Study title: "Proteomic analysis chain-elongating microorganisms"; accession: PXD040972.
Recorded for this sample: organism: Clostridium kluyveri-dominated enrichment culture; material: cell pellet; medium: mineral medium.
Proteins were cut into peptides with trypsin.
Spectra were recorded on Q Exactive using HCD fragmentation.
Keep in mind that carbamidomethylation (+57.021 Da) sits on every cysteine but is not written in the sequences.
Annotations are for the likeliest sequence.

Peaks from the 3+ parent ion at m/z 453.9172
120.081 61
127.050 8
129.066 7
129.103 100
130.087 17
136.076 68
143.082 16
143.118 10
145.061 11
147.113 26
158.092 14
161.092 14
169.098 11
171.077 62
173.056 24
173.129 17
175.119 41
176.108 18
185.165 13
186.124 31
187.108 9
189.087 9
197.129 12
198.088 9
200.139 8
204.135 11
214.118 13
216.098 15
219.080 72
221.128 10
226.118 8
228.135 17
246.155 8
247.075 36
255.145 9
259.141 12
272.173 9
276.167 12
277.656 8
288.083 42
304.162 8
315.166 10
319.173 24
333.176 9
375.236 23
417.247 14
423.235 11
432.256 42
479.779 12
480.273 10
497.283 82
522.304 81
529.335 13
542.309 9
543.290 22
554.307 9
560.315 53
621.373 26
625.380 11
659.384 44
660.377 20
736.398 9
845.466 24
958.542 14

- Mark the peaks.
  497.283 y4 | 136.076 imm Y | 171.077 b2-H2O | 175.119 y1 | 845.466 y7 | 958.542 y8 | 158.092 y1-NH3 | 161.092 a2 | 479.779 y8(2+) | 625.380 y5 | 423.235 y7(2+) | 315.166 int TNV | 189.087 b2 | 255.145 y2-NH3 | 272.173 y2

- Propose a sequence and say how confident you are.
  STNVLGYKPQPR - firm